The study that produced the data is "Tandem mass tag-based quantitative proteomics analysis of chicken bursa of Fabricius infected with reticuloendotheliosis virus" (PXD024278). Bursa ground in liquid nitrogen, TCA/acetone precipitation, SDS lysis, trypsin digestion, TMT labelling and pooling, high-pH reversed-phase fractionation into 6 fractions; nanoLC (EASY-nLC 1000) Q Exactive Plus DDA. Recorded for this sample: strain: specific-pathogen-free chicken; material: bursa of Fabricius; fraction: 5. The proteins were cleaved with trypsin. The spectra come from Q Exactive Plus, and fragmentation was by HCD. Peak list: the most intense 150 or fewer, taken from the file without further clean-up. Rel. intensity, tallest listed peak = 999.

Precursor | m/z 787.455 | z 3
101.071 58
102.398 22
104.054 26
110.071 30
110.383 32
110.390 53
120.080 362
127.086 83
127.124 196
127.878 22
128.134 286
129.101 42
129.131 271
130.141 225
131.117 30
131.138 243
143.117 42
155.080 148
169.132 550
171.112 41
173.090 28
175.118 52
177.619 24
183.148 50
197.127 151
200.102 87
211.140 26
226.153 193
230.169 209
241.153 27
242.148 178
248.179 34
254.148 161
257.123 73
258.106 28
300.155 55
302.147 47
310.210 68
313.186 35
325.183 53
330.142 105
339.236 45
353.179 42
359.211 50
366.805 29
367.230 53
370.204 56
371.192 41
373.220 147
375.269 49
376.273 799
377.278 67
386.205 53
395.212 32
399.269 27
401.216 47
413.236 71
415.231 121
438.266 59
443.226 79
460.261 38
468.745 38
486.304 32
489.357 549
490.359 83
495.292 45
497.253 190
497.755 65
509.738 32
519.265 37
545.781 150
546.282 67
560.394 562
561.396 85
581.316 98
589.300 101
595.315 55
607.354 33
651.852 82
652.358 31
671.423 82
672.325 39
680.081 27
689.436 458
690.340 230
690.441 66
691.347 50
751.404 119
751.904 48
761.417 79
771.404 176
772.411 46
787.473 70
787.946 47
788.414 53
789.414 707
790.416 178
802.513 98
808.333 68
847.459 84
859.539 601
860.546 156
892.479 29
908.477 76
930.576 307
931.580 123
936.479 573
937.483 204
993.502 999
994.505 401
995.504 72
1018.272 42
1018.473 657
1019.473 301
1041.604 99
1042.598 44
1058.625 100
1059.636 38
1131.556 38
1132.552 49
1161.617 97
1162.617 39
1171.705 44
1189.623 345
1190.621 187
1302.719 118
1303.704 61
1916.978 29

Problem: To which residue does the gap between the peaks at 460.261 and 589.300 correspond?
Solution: A residue mass of 129.043, that of glutamate (E), matches the observed gap of 129.039.

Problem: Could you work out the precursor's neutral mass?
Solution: 2359.343 Da, where the mass equals 3 times (m/z − 1.00728).

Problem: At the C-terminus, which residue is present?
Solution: Residue: lysine (K).

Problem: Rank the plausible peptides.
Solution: [+229.1629]-ETETVFGPVIQAGLEALK[+229.1629] - high, 99%

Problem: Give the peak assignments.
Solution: 101.071 = imm(Q); 120.080 = imm(F); 127.086 = internal GP-CO; 127.124 = reporter; 128.134 = reporter; 129.131 = reporter; 130.141 = reporter; 131.138 = reporter; 143.117 = internal GL-CO; 155.080 = internal GP; 169.132 = internal PV-CO; 171.112 = internal GL; 197.127 = internal PV; 200.102 = internal QA; 230.169 = tag ion; 242.148 = internal IQ; 254.148 = internal GPV; 257.123 = internal QAG; 300.155 = internal GLE; 302.147 = internal FGP; 310.210 = internal PVI; 313.186 = internal IQA; 359.211 = b1; 367.230 = internal GPVI; 370.204 = internal IQAG; 371.192 = internal AGLE; 376.273 = y1; 377.278 = y1 13C; 401.216 = internal VFGP; 438.266 = internal PVIQ; 460.261 = b2; 489.357 = y2; 490.359 = y2 13C; 560.394 = y3; 561.396 = y3 13C; 589.300 = b3; 671.423 = y4-H2O; 689.436 = y4; 690.340 = b4; 690.441 = y4 13C; 691.347 = b4 13C; 761.417 = a5; 771.404 = b5-H2O; 772.411 = b5-H2O 13C; 789.414 = b5; 790.416 = b5 13C; 802.513 = y5; 859.539 = y6; 860.546 = y6 13C; 930.576 = y7; 931.580 = y7 13C; 936.479 = b6; 937.483 = b6 13C; 993.502 = b7; 994.505 = b7 13C; 995.504 = b7 13C2; 1041.604 = y8-NH3; 1042.598 = y8-NH3 13C; 1058.625 = y8; 1059.636 = y8 13C; 1189.623 = b9; 1190.621 = b9 13C

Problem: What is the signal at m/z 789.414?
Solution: The annotation at m/z 789.414 is b5, which stands for the first 5 residues (ETETV), charge 1+.

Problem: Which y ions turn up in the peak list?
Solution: y1, y2, y3, y4, y5, y6, y7 and y8.

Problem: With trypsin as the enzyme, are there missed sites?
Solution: There are none.